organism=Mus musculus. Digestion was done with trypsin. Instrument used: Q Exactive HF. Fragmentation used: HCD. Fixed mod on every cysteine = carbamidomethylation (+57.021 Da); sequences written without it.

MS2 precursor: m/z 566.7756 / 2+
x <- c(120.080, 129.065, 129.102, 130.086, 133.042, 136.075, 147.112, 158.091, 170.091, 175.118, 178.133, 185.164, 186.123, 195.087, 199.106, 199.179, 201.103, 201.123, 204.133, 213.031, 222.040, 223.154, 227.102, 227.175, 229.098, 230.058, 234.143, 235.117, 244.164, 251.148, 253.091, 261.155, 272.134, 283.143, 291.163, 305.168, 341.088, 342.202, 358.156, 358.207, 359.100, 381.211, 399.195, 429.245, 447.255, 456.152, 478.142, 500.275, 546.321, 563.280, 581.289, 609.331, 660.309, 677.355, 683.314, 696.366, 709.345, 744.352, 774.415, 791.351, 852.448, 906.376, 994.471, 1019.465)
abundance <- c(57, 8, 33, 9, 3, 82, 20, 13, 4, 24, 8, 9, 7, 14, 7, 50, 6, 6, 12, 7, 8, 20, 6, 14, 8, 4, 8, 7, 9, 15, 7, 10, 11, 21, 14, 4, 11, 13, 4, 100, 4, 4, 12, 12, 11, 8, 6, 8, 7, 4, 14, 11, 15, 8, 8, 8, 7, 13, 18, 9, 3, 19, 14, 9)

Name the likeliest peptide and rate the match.
ILDMCAAPGGK
P(correct): 0.99

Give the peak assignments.
y1-H2O at 129.102; y1-NH3 at 130.086; immonium C(cam) at 133.042; y1 at 147.112; y2-H2O at 186.123; a2 at 199.179; y2 at 204.133; b2 at 227.175; y3 at 261.155; b3 at 342.202; y4 at 358.207; y5 at 429.245; DMCA internal at 478.142; y6 at 500.275; y7 at 660.309; y8 at 791.351; y9 at 906.376; y10 at 1019.465